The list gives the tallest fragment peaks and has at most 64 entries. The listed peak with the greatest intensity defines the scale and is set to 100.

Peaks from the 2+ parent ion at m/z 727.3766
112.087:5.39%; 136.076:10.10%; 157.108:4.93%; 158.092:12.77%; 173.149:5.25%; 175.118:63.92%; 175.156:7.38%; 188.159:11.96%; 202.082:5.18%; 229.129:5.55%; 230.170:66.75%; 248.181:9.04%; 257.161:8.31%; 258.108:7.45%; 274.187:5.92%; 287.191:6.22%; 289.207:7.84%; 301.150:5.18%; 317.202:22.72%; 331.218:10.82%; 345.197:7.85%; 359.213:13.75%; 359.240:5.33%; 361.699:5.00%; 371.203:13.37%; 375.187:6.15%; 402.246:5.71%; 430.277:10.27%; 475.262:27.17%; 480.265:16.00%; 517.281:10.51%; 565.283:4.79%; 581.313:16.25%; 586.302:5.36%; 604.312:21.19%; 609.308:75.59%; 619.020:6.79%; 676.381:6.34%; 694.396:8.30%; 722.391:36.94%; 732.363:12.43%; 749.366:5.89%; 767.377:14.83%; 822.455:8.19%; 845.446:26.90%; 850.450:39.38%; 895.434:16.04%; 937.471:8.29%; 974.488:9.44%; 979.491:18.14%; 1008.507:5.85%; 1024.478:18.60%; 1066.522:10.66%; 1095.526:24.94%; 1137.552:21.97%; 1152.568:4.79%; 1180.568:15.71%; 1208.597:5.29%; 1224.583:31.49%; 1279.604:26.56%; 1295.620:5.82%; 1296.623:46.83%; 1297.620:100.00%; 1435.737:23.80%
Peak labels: 175.12 [y_1+ +R] | 359.24 [y_3+ +LA] | 430.28 [y_4+ +A] | 937.47 [y_8+] | 1008.51 [y_9+ +A] | 359.21 [b_1+ +[+229.1629]-E] | 517.28 [b_3+ +SA] | 604.31 [b_4+ +S] | 767.38 [b_5+ +Y] | 895.43 [b_6+ +Q] | 1024.48 [b_7+ +E] | 1208.60 [b_9+ +AL] | 157.11 [y_1-H2O+] | 158.09 [y_1-NH3+] | 229.13 [y_2-NH3+] | 586.30 [b_4-H2O+] | 749.37 [b_5-H2O+] | 331.22 [a_1+] | 112.09 [immonium R-NH3] | 136.08 [immonium Y] | 230.17 [cleaved tag]
Hits: {"[+229.1629]-ESASYQEALAR": 0.99}
Modified residues: a TMT 6/10/11-plex tag on the N-terminus
Error: -1.7 ppm
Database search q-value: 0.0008
From protein: Glial fibrillary acidic protein (Gfap, P03995)
Position in protein: 317-327
Taxon: Mus musculus
Stretches of unproven order: none

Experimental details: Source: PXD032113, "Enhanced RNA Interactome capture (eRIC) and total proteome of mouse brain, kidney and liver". Sampled organism(s): Mus musculus. Experimental condition: strain: C57BL/6J; genotype: wild type. The protein sample was treated with trypsin for digestion. Acquisition was done on Orbitrap Fusion Lumos.